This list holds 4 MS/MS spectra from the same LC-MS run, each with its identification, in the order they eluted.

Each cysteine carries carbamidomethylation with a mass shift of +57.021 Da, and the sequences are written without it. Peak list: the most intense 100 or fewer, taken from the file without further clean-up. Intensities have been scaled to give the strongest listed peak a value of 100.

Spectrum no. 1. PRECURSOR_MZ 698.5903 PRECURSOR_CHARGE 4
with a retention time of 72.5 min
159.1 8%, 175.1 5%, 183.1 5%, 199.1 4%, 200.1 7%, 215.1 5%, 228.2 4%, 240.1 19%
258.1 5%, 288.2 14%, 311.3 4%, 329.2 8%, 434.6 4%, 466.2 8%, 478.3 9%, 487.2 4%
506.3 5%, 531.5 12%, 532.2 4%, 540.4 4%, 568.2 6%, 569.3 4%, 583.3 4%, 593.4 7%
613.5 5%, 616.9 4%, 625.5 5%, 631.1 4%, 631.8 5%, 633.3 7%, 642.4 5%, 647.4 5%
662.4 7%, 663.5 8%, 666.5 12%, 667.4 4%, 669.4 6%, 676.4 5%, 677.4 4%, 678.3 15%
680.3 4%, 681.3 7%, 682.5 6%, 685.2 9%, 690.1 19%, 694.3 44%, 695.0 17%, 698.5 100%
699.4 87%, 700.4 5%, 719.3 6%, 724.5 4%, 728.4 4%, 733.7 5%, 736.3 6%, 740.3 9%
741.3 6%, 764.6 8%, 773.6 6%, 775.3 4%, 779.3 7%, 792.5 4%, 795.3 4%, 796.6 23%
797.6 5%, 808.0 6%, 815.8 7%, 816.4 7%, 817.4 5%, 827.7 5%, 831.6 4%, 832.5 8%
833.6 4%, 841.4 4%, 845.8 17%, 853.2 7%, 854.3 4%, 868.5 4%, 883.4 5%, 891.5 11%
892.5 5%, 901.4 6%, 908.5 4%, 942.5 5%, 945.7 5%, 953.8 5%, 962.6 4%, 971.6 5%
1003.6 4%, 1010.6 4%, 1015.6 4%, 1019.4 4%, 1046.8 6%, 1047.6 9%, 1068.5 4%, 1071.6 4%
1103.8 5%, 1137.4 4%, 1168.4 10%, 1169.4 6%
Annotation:
- immonium W, 159.1
- y2-18, 200.1
- b2, 258.1
- b3, 329.2
- y4, 478.3
- y5, 593.4
- prec-18^4, 694.3
- y6, 740.3
- y13^2, 796.6
- y7, 868.5
- b8-18, 883.4
- b8, 901.4
- b16^2, 962.6
- y16^2, 1003.6
- y18^2, 1103.8
Suggested sequence: EKAQELSDWIHQLESEKFDLM[+15.9949]AK, probability 90%
Theoretical neutral mass: 2790.3534 Da; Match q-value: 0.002; Measured neutral mass: 2790.332 Da

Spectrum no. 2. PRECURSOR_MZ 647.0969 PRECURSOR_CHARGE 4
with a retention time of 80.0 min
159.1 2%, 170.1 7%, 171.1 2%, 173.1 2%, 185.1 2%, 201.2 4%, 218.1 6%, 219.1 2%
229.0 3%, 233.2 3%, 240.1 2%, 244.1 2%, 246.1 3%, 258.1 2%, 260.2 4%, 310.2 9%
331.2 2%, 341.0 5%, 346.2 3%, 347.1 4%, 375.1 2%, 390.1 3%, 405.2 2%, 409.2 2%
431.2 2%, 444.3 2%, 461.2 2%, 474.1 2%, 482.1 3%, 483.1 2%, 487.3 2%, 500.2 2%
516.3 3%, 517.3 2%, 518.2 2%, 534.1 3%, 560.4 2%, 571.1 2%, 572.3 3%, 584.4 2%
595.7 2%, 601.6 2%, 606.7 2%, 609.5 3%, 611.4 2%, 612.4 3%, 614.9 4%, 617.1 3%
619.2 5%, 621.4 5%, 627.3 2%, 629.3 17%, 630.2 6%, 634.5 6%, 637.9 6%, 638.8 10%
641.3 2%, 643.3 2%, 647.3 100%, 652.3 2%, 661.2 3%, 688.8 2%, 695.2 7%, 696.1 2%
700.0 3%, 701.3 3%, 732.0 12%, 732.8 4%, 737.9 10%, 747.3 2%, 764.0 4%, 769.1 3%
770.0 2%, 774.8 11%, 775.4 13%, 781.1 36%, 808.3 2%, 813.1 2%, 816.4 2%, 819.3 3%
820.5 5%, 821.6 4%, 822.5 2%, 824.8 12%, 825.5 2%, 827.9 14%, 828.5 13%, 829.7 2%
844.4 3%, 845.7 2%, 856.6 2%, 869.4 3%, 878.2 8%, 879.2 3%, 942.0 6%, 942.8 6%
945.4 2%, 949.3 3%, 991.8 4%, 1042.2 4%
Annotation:
- a2, 218.1
- b2-17, 229.0
- b2, 246.1
- y2, 260.2
- y3, 331.2
- a3, 347.1
- b3, 375.1
- y4, 444.3
- y5, 572.3
- b16^3, 629.3
- y18^3, 695.2
- y12^2, 700.0
- y6, 701.3
- y19^3, 737.9
- y13^2, 764.0
- y20^3, 781.1
- y14^2, 820.5
- y21^3, 824.8
- y15^2, 878.2
- y16^2, 942.0
- y17^2, 991.8
- y18^2, 1042.2
Suggested sequence: NMEQTVKDLQLRLDEAEQLALK, probability 99%
Theoretical neutral mass: 2584.3531 Da; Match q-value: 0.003; Measured neutral mass: 2584.358 Da

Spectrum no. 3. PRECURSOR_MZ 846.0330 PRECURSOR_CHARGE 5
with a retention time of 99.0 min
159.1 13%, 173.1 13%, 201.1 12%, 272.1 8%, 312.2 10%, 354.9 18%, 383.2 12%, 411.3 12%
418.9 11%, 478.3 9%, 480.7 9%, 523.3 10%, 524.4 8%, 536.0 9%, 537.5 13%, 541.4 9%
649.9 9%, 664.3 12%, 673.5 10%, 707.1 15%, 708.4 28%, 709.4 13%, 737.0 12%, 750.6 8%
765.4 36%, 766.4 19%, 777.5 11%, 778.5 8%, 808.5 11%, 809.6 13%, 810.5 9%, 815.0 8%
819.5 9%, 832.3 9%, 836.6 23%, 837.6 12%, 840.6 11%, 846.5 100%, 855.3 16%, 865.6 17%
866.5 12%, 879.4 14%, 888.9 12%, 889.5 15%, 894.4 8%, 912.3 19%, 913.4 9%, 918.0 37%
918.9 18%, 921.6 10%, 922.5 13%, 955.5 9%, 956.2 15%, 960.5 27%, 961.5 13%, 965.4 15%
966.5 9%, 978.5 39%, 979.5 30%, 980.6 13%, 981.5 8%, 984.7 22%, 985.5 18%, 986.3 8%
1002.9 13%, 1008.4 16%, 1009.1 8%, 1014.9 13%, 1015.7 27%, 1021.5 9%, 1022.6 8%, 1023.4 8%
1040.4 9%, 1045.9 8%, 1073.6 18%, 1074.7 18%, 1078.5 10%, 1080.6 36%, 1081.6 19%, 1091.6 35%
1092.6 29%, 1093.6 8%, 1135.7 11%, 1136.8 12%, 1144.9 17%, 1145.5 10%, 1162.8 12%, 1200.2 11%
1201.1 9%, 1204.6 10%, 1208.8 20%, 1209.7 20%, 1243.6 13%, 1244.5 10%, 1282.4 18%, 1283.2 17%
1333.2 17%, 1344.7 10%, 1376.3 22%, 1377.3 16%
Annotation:
- immonium W, 159.1
- y2, 312.2
- y3, 411.3
- y8^2, 418.9
- b4, 478.3
- b5, 664.3
- y6, 708.4
- y6 isotope, 709.4
- y7, 765.4
- y7 isotope, 766.4
- b6, 777.5
- y14^2, 815.0
- y8-17, 819.5
- y8, 836.6
- y8 isotope, 837.6
- y21^3, 855.3
- y23^3, 918.0
- y9, 965.4
- y9 isotope, 966.5
- b9, 978.5
- b9 isotope, 979.5
- y25^3, 984.7
- y26^3, 1008.4
- y27^3, 1045.9
- y10 or y18^2, 1080.6
- b10, 1091.6
- b10 isotope, 1092.6
- y19-18^2, 1135.7
- y19^2, 1144.9
- b11, 1204.6
- y20^2, 1208.8
- y11, 1243.6
- y11 isotope, 1244.5
- y21^2, 1282.4
- b13-18, 1344.7
- y23^2, 1376.3
Suggested sequence: KYSVWIGGSILASLSTFQQMWITKQEYDEAGPSIVHR, probability 99%
Theoretical neutral mass: 4225.1307 Da; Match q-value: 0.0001; Measured neutral mass: 4225.129 Da

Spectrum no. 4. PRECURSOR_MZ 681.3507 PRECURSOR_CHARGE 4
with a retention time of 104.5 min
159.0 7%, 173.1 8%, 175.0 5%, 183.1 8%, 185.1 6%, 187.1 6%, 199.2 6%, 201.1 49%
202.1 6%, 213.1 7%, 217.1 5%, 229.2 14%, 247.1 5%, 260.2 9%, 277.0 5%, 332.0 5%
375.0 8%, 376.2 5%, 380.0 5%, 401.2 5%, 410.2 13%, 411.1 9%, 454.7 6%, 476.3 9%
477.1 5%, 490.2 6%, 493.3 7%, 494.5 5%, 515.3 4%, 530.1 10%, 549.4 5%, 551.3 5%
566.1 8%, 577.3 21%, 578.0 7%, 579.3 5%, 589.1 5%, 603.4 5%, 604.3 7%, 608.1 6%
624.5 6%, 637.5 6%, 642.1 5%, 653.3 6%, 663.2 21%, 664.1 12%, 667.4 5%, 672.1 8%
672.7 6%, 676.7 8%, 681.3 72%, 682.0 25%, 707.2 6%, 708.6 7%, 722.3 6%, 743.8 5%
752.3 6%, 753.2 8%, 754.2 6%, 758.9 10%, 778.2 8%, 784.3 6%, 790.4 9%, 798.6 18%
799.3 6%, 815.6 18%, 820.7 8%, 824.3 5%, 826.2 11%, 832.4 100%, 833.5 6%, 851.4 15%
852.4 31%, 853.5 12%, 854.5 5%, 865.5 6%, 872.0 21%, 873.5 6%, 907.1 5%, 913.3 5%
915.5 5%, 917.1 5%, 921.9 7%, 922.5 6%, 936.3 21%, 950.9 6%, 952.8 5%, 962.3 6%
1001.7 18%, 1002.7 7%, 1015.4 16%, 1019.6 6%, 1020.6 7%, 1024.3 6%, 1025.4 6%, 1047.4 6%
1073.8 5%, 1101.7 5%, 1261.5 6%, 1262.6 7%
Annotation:
- y1, 175.0
- a2, 201.1
- b2, 229.2
- y4, 476.3
- y10^2, 566.1
- y5, 577.3
- b5, 608.1
- y13^2, 758.9
- y20^3, 798.6
- y14^2, 815.6
- y21^3, 832.4
- b7, 852.4
- b7 isotope, 853.5
- y15^2, 872.0
- b15^2, 907.1
- y16^2, 936.3
- y17^2, 1001.7
- b17-18^2 or b17-17^2, 1015.4
Suggested sequence: DLTDYLMKILTERGYSFVTTAER, probability 99%
Theoretical neutral mass: 2721.3684 Da; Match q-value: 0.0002; Measured neutral mass: 2721.374 Da

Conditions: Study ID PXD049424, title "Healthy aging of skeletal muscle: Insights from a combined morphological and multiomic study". Sampled organism(s): Homo sapiens. Sample conditions: material: skeletal muscle biopsy; clinical group: healthy (no neuromuscular disorder); extract: whole tissue protein lysate, tryptic digest. Protease: trypsin. Run on Orbitrap Fusion Lumos, fragmented with HCD. MS2 resolution: low (0.5 m/z tolerance).